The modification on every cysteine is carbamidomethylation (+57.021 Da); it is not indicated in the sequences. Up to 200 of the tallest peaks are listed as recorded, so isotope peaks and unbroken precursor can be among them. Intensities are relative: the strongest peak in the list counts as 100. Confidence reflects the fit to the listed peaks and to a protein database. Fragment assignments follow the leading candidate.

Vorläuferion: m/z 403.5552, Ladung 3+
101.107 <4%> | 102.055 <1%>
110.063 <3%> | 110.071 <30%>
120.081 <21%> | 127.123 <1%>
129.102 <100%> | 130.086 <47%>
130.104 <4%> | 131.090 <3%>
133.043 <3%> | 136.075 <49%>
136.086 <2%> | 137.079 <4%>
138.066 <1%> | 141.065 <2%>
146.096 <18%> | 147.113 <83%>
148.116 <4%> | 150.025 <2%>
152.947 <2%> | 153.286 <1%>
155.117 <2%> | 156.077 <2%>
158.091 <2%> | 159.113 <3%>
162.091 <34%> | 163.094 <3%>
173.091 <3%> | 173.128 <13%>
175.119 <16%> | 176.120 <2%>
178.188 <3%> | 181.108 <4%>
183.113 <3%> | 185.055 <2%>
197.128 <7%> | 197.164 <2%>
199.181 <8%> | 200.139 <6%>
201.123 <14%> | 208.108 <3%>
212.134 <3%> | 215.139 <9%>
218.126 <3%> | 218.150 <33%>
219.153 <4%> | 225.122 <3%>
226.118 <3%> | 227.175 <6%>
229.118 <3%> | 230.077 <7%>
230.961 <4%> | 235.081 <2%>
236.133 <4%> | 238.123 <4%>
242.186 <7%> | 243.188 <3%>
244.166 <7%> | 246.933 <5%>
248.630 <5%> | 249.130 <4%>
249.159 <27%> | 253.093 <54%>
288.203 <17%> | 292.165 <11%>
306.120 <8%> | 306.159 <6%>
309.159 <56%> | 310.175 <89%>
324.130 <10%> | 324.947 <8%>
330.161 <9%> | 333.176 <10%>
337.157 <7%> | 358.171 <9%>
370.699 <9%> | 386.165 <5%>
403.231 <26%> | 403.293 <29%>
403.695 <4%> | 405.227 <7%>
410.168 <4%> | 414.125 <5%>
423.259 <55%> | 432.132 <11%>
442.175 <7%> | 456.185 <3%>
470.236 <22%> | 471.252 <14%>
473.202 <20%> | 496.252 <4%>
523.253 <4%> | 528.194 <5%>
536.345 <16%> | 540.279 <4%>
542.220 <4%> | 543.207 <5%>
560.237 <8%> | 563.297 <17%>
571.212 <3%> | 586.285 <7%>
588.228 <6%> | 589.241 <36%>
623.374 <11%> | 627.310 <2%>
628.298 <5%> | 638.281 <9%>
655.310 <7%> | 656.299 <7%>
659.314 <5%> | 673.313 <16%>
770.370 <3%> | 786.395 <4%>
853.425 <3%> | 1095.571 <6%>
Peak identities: y1-H2O (129.102); y2 (310.175); y1 (147.113); y3 (423.259); Y immonium (136.075); y1-NH3 (130.086); b6 (673.313); y4 (536.345); b4 (471.252); y2-H2O (292.165); y5 (623.374); internal-NDDS (432.132); internal-KND (358.171); b6++ (337.157); b6-NH3 (656.299); b2 (242.186); b6-H2O (655.310); b5 (586.285); y9 (1095.571); y1 M+1 (148.116); b4++ (236.133); y1-H2O M+1 (130.104); K immonium (101.107); b7 (786.395); Y immonium M+1 (137.079); b9-NH3++ (523.253); y1-NH3 M+1 (131.090); y7 (853.425); y3++ (212.134)
Rank 1: LKNDDSLLYK 0.99
Modified residues: none
Formula: C54H89N13O18
Theoretical neutral mass: 1207.6449 Da
Precursor mass error: -0.9 ppm
Bonds covered: 9 of 9
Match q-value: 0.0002
Measured neutral mass: 1207.644 Da

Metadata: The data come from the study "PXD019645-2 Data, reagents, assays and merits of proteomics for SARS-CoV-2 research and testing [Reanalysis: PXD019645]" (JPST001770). Protease: trypsin. Measurements were performed with Orbitrap Fusion Lumos as the instrument.